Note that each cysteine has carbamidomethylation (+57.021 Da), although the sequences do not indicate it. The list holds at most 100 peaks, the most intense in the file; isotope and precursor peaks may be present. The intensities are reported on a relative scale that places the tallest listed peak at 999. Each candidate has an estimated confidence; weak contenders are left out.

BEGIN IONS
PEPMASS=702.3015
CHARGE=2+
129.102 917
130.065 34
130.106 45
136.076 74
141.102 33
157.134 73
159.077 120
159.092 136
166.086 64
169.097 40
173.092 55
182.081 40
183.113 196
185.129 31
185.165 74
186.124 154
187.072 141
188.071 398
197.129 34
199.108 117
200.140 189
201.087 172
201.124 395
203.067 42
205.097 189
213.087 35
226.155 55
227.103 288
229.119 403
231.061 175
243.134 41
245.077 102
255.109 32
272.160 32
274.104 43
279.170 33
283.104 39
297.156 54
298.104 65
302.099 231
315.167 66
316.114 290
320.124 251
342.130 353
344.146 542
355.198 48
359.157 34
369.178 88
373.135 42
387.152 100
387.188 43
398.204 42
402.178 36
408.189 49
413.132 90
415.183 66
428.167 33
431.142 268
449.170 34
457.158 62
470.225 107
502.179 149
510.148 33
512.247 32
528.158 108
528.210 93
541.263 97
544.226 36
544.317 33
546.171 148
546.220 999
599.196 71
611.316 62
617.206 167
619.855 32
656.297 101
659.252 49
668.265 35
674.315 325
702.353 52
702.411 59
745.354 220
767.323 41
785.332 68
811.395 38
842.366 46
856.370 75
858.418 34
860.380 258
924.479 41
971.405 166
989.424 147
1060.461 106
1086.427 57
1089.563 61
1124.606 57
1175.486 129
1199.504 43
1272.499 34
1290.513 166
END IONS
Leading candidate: IDDAEDAKPEDW
Match probability: 99%
Other candidates: none found
Mods: none
Molecular formula: C60H86N14O25
Precursor error: -0.3 ppm
Matched intensity: 51%
Bonds covered: 11 of 11
Measured neutral mass: 1402.588 Da
Labelled peaks: immonium W (159.09); a2 (201.12); y1 (205.10); b2 (229.12); internal DAE-H2O (298.10); internal DDA (302.10); internal DAK (315.17); internal DAE (316.11); y2 (320.12); internal PED (342.13); b3 (344.15); internal KPE (355.20); internal AEDA (387.15); a4 (387.19); b4 (415.18); internal DDAE (431.14); y3 (449.17); internal KPED (470.23); y4-H2O (528.21); b5 (544.23); y4 (546.22); b6 (659.25); y5 (674.32); y6 (745.35); y7-H2O (842.37); y7 (860.38); y8-H2O (971.41); y8 (989.42); y9 (1060.46); y10 (1175.49); b11 (1199.50); y11-H2O (1272.50); y11 (1290.51)

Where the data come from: Biological source: Caenorhabditis elegans. Sample details: strain: syp-4::ha(ie29); gfp::cosa-1(meIs8); genotype: HA-tagged SYP-4, GFP-tagged COSA-1; material: meiotic nuclei from germline; time: young adult (48 hours after L1); medium: peptone-enriched nematode growth medium with E. coli OP50; treatment: bait: anti-HA antibody (SYP-4::HA); extract: anti-HA immunoprecipitation, in-gel digestion. The digesting enzyme was chymotrypsin.